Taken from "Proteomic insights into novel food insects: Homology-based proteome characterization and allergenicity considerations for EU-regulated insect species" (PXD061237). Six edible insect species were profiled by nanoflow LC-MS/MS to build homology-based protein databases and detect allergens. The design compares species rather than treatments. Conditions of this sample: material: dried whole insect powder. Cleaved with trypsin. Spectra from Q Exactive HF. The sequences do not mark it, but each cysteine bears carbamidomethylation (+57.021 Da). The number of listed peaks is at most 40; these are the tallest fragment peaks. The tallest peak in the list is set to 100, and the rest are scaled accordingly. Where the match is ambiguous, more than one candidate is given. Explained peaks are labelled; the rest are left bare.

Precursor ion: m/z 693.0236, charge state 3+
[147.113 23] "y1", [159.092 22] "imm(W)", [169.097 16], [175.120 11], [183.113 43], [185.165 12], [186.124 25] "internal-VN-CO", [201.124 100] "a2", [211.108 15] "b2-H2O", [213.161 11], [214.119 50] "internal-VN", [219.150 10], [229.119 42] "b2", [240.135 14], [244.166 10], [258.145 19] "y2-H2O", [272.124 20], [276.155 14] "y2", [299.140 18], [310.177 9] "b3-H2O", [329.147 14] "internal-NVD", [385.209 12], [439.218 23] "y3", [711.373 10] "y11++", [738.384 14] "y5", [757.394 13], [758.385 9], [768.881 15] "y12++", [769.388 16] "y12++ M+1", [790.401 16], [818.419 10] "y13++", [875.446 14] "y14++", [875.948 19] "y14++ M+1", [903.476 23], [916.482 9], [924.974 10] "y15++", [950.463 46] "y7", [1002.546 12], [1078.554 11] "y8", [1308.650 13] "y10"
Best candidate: EVVNVDLTEKPDWLYEK
Confidence in the match: very strong, 99%
Modifications: none
Formula: C95H145N21O31
Theoretical neutral mass: 2076.0415 Da
Precursor error: +3.6 ppm
Bonds covered: 12 of 16
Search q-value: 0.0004
Specificity: one end was not made by the enzyme
Order not fixed by the main ion series: E1-V2, T8-E9, P11-D12, W13-L14